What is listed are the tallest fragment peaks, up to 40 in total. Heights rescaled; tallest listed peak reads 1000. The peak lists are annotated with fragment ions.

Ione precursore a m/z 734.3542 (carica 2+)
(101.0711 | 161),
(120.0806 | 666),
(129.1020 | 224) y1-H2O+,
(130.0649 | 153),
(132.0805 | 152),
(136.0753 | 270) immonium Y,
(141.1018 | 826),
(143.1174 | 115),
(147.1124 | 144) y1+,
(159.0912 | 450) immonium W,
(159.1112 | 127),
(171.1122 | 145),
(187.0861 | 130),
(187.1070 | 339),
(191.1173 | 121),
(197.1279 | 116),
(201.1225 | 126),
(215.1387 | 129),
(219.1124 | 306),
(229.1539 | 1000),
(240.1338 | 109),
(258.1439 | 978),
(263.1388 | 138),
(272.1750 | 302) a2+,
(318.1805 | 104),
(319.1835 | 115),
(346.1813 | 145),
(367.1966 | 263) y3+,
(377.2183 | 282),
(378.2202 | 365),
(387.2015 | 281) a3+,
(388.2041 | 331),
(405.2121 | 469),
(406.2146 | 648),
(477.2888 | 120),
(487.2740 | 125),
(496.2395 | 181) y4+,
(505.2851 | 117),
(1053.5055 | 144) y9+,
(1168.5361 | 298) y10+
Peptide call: IWDSDELLEGYK, probable, 90%
Elemental formula: C67H98N14O23 | Bonds covered: 5 of 11 | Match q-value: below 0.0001 | Protein match: Asparagine--tRNA ligase, cytoplasmic (nars1, A0A8N7TDX3) | Position in protein: 534-545 | Precursor neutral mass: 1466.694 Da | Order not shown by the fragments: I1-W2, S4-L8, G10-Y11

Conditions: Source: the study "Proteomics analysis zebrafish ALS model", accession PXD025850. Material from Danio rerio was analysed. The sample: material: whole larvae; time: 6 days post fertilization. Digestion of the proteins employed trypsin. These spectra were measured on Q Exactive.